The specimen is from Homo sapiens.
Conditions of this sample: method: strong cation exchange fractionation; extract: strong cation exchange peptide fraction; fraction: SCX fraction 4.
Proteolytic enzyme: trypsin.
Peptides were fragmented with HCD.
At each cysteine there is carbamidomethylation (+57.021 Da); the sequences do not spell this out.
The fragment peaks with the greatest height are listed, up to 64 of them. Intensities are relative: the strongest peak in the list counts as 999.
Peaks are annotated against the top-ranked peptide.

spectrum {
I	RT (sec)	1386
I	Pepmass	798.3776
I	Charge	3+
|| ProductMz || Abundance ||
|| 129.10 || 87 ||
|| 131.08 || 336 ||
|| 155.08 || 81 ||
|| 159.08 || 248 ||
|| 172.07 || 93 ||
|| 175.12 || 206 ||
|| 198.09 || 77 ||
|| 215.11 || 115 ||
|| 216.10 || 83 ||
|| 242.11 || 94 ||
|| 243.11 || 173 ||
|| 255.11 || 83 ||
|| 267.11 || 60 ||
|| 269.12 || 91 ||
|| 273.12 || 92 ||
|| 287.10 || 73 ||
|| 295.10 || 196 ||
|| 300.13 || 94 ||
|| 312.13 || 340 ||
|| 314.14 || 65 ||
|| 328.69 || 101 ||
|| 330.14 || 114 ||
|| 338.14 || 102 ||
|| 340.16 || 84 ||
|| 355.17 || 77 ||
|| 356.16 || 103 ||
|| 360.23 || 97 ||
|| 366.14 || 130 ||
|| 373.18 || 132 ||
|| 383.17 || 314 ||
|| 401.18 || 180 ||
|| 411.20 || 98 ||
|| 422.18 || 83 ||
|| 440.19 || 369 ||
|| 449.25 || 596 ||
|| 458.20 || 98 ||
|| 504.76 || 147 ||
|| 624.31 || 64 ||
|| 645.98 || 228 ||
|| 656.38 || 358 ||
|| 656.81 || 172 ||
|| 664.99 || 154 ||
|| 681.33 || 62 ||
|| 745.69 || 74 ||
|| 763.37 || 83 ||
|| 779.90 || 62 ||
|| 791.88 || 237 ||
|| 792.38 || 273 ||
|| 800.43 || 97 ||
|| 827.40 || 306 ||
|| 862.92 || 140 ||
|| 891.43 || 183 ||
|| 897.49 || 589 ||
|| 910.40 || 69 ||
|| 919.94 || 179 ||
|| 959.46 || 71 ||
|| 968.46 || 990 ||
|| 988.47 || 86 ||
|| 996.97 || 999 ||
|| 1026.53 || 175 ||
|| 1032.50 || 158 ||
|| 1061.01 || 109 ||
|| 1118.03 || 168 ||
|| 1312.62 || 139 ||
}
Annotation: 175.12 y_1, 360.23 y_3, 656.38 y_6, 328.69 y_6 2+, 800.43 y_8, 897.49 y_9, 449.25 y_9 2+, 1026.53 y_10, 1312.62 y_14, 656.81 y_14 2+, 763.37 y_17 2+, 791.88 y_18 2+, 827.40 y_19 2+, 862.92 y_20 2+, 891.43 y_21 2+, 919.94 y_22 2+, 968.46 y_23 2+, 996.97 y_24 2+, 1032.50 y_25 2+, 1061.01 y_26 2+, 1118.03 y_28 2+, 745.69 y_28 3+, 159.08 b_2, 216.10 b_3, 273.12 b_4, 330.14 b_5, 401.18 b_6, 458.20 b_7, 504.76 y_10-H2O 2+, 959.46 y_23-H2O 2+, 988.47 y_24-NH3 2+, 198.09 b_3-H2O, 255.11 b_4-H2O, 312.13 b_5-H2O, 383.17 b_6-H2O, 440.19 b_7-H2O, 131.08 a_2, 373.18 a_6, 792.38 precursor-H2O 3+, 155.08 int. GP, 172.07 int. GGG, 242.11 int. PGS, 243.11 int. AGGG, 269.12 int. GPGG, 287.10 int. GGGD, 411.20 int. PGGAAG
Possible peptides: {"SAGGGAGPGGAAGGGVGGGDEPGSPAQGKR": "very high"}
Mods: none
Elemental formula: C95H153N35O38
Calculated mass: 2392.1116 Da
Bonds covered: 19 of 29
From protein: Twist-related protein 1 (TWIST1, Q15672)
Position in protein: 45-74
Species: Homo sapiens
Order not shown by the fragments: S1-A2, G14-V16, G17-D20, G23-S24, P25-Q27, G28-K29